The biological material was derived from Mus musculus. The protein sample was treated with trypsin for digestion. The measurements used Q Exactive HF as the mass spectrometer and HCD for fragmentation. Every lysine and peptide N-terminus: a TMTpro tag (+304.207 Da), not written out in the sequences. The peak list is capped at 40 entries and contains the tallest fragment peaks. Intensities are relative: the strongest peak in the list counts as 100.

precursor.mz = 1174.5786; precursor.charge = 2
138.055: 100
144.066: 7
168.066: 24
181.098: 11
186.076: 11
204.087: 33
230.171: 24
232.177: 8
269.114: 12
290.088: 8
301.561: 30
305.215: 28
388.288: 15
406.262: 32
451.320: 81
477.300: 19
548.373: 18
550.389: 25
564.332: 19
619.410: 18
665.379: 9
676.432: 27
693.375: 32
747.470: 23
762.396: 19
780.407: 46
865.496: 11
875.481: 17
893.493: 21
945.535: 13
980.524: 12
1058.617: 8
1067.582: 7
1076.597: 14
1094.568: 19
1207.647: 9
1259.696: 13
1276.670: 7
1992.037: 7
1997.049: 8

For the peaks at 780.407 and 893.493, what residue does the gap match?
The separation is 113.086, consistent with leucine or isoleucine (L/I) at residue mass 113.084.

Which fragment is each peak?
y1 +K (451.320), y2 +V (550.389), b1 +T (406.262), b2 +A (477.300), b3 +S (564.332), b4 +E (693.375), b5 +S (780.407), b6 +I (893.493), b7 +S (980.524), b8 +N (1094.568), b9 +L (1207.647), y3-98 (619.410), y4-98 (676.432), y5-98 (747.470), b5-18 (762.396), b6-18 (875.481), b10-98 (1276.670), a4 (665.379), a6 (865.496), whole tag (305.215)

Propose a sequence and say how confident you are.
1. TASESISNLS[Phospho]EAGS[Phospho]VK (strong)

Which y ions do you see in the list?
y1 and y2.

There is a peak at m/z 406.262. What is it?
You are looking at b1 at m/z 406.262, which corresponds to the first residue (T), charge 1+.

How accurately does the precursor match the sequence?
m/z (calc) = 1174.5676; error = +9.4 ppm.

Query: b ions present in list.
b1, b2, b3, b4, b5, b6, b7, b8 and b9.